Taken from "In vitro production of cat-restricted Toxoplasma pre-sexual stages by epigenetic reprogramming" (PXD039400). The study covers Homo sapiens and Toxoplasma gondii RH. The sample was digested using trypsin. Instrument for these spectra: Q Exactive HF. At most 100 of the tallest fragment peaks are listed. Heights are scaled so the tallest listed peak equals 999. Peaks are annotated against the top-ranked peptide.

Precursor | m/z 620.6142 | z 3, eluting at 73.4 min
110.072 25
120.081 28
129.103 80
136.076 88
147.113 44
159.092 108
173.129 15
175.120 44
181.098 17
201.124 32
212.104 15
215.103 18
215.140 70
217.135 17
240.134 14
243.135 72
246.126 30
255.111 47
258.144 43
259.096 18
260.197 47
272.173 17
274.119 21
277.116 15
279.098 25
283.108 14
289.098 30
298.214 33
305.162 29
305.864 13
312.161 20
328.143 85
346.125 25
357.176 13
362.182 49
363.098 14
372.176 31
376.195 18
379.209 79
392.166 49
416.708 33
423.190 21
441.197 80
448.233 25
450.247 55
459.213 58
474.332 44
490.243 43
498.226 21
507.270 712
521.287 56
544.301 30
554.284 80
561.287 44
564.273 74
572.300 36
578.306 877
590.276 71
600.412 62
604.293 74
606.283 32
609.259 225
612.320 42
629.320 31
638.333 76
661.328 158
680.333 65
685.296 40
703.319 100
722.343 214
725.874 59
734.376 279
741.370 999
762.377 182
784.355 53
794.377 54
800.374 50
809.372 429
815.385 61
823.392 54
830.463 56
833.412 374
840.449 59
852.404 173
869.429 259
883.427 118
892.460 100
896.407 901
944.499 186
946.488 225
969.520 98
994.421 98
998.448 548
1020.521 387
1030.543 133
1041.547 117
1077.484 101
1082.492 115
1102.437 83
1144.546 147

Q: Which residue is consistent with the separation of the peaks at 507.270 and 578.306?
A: The difference is 71.036, which corresponds to alanine (A), residue mass 71.037.

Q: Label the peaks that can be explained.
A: y(1) at 175.120 | y(3) at 379.209 | y(4) at 450.247 | y(5) at 507.270 | y(6) at 578.306 | y(7) at 741.370 | y(8) at 869.429 | b(2) at 243.135 | b(3) at 372.176 | b(4) at 459.213 | b(5) at 572.300 | b(6) at 629.320 | y(2)-NH3 at 305.162 | y(3)-NH3 at 362.182 | y(5)-NH3 at 490.243 | y(8)-NH3 at 852.404 | b(4)-H2O at 441.197 | b(5)-H2O at 554.284 | b(10)-NH3 at 1102.437 | a(2) at 215.140 | a(5) at 544.301 | SLG-H2O internal at 240.134 | SLG internal at 258.144 | EES internal at 346.125 | SDC[Carbamidomethyl] internal at 363.098 | imm(F) at 120.081 | imm(Y) at 136.076

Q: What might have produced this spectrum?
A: IEESLGSDC[Carbamidomethyl]QYAGAGFR
How sure: 0.99
Probable co-eluting peptide: M[Oxidation]PFPVNHGASSEDTLLK, 3+, precursor 620.31. Ions: y(1) at 147.113 | y(2) at 260.197 | b(3) at 392.166 | y(4) at 474.332 | y(8) at 892.460 | b(8) at 896.407 | y(10) at 1020.521